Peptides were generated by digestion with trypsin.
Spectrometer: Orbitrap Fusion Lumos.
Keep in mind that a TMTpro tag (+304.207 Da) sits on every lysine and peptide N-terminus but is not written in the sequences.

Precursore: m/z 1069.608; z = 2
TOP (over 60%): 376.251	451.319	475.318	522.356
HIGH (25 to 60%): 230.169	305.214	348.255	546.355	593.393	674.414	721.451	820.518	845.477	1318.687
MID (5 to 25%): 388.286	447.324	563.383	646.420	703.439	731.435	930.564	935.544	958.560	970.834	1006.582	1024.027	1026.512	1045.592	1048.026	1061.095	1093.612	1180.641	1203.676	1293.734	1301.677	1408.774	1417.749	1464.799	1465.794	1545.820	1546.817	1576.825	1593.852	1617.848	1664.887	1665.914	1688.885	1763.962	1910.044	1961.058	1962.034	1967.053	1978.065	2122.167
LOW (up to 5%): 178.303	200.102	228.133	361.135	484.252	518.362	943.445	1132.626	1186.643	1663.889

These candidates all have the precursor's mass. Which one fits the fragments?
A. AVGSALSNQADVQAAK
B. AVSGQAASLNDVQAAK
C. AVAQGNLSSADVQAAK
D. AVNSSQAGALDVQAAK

C fits best. Matching the b and y ions to the spectrum gives 15 for A, 13 for B, 24 for C and 13 for D.

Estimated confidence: very strong, 99%
Assignments: 376.251 (b1); 451.319 (y1); 475.318 (b2); 522.356 (y2); 546.355 (b3); 593.393 (y3); 845.477 (b6); 674.414 (b4); 820.518 (y5); 721.451 (y4); 305.214 (tag ion); 348.255 (a1); 1318.687 (b11); 958.560 (b7); 935.544 (y6); 1180.641 (y9); 1045.592 (b8); 731.435 (b5); 447.324 (a2); 1093.612 (y8); 1006.582 (y7); 1417.749 (b12); 646.420 (a4); 930.564 (a7); 1061.095 (precursor-NH3(2+)); 703.439 (y4-H2O); 1464.799 (y12); 1293.734 (y10); 1545.820 (b13); 228.133 (int(NL)); 1132.626 (b9); 1663.889 (y14); 518.362 (a3); 1186.643 (b10-NH3); 200.102 (int(AQ)); 361.135 (int(SSAD))